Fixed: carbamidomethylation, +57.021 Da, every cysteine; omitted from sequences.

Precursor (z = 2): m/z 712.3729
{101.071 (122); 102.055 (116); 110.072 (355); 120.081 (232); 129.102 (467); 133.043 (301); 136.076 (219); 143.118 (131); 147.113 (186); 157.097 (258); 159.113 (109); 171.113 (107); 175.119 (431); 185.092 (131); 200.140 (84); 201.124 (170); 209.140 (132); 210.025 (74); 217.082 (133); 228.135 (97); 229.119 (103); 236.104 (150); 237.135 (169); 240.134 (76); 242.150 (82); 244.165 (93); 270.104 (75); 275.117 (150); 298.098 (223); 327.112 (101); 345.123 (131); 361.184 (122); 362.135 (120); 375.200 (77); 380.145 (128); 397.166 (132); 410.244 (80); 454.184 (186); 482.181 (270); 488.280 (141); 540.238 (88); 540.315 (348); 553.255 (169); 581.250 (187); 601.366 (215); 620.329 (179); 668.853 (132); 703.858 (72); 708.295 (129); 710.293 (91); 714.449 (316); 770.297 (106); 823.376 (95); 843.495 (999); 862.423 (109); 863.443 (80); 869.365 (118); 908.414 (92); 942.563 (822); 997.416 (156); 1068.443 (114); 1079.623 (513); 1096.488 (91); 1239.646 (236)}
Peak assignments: 175.119 y1 +R, 375.200 y3 +AE, 488.280 y4 +L, 601.366 y5 +I, 714.449 y6 +I, 843.495 y7 +E, 942.563 y8 +V, 1079.623 y9 +H, 540.315 y9^2, 1239.646 y10 +C, 620.329 y10^2, 668.853 y11^2 +P, 185.092 b2 +SP, 345.123 b3 +C, 482.181 b4 +H, 581.250 b5 +V, 710.293 b6 +E, 823.376 b7 +I, 327.112 b3-H2O, 157.097 a2, 454.184 a4, 553.255 a5, 703.858 prec-NH3^2, 201.124 internal VE-CO, 209.140 internal HV-CO, 229.119 internal VE, 237.135 internal HV, 270.104 internal CH-CO, 298.098 internal CH, 397.166 internal CHV, 102.055 imm(E), 110.072 imm(H), 133.043 imm(C(cam))
Peptide: SPCHVEIILAER
Match confidence: firm
Modifications: only the fixed ones
Formula: C61H102N18O19S
Monoisotopic mass: 1422.7289 Da
Intensity explained: 66%
Bonds covered: 10 of 11
Neutral mass: 1422.731 Da
Cleavage: one end was not made by the enzyme
Residues whose order the peaks leave open: A10-E11

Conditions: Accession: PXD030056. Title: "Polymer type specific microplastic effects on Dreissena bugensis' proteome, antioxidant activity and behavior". Biological source: Dreissena rostriformis bugensis. Sample details: material: digestive gland. The protein sample was treated with trypsin for digestion. Spectra were acquired on Q Exactive HF-X.